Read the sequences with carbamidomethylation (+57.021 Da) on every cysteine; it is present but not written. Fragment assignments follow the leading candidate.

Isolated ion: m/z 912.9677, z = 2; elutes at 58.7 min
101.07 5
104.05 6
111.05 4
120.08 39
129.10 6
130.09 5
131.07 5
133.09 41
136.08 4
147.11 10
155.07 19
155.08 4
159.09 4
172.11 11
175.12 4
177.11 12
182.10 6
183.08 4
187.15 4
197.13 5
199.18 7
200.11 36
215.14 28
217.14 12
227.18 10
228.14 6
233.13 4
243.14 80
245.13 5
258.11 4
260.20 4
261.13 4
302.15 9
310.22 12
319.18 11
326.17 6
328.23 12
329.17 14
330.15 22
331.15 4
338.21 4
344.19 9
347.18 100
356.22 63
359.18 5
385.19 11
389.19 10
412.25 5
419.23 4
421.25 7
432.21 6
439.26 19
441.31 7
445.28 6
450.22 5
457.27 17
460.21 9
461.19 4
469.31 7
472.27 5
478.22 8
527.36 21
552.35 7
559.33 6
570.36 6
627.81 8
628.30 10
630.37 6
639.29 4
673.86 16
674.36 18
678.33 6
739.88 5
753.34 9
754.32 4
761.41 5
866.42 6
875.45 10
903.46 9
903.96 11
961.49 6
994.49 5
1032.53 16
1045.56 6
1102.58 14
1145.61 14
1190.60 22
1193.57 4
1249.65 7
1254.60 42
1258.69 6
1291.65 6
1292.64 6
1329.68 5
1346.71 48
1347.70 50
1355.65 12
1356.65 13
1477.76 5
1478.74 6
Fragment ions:
147.11,y1+
260.20,y2+
445.28,y4+
559.33,y5+
630.37,y6+
761.41,y7+
875.45,y8+
1045.56,y10+
1102.58,y11+
1249.65,y12+
1346.71,y13+
673.86,y13++
1477.76,y14+
200.11,b2+
347.18,b3+
478.22,b4+
129.10,y1-H2O+
130.09,y1-NH3+
1329.68,y13-NH3+
182.10,b2-H2O+
183.08,b2-NH3+
329.17,b3-H2O+
330.15,b3-NH3+
460.21,b4-H2O+
461.19,b4-NH3+
101.07,a1+
172.11,a2+
319.18,a3+
450.22,a4+
903.46,p-H2O++
228.14,internal GGI
302.15,internal PFG
359.18,internal PFGG
472.27,internal PFGGI
104.05,immonium M
120.08,immonium F
674.36,y13++ iso1
903.96,p-H2O++ iso1
1347.70,y13+ iso1
Possible sequences:
1. QAFMPFGGINMANNALK selected as M+1 [0.90]
Mods: none | Elemental formula: C81H126N22O22S2 | Calculated monoisotopic mass: 1822.8858 Da | Bonds covered: 13 of 16 | Order not shown by the fragments: Q1-A2, G8-I9, N14-A15
Likely co-fragmented peptide: IELLTPYQINMDM[Oxidation]VK, charge 2, m/z 912.48; its peaks: b2+ 243.14, b3+ 356.22, b4+ 469.31, b5+ 570.36, y5+ 639.29, y6+ 753.34, y8+ 994.49, y10+ 1254.60, y11+ 1355.65

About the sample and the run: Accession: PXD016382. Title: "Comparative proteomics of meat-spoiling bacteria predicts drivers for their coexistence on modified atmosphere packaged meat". Recorded for this sample: material: bacterial cells; medium: meat simulation medium; time: exponential growth phase. The proteins underwent trypsin digestion. The fragmentation method was HCD, and the measurements were made on Q Exactive HF-X.